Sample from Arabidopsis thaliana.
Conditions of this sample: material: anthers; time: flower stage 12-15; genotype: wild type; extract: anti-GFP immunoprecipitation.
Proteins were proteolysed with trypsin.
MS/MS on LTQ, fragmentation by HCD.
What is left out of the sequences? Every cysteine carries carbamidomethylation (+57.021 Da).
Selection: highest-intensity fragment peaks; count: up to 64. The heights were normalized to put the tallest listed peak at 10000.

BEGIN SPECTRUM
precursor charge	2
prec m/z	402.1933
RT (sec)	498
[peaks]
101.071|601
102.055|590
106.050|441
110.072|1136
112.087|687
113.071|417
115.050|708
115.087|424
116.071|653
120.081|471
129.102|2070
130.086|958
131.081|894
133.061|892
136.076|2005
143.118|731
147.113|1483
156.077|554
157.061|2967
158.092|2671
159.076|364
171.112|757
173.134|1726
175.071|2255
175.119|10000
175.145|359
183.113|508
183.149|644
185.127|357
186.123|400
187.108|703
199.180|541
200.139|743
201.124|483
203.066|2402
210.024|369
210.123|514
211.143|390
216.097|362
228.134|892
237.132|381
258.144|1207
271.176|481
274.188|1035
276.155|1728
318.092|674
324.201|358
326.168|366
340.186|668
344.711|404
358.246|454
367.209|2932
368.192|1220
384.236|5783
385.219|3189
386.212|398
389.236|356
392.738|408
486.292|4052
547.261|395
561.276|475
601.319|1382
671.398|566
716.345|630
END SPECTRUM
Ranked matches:
1. SDDPLEK (99%)
Elemental formula: C33H54N8O15
Theoretical neutral mass: 802.3709 Da
Error: +1.5 ppm
Intensity explained: 28%
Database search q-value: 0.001
Protein match: ABC transporter G family member 11 (ABCG11, Q8RXN0)
Organism: Arabidopsis thaliana
Peak identities: [(102.055, "immonium E"), (129.102, "y1-18"), (130.086, "y1-17"), (147.113, "y1"), (175.071, "a2"), (203.066, "b2"), (258.144, "y2-18"), (276.155, "y2"), (318.092, "b3"), (326.168, "int DPL"), (340.186, "int PLE"), (389.236, "y3"), (486.292, "y4"), (601.319, "y5"), (716.345, "y6")]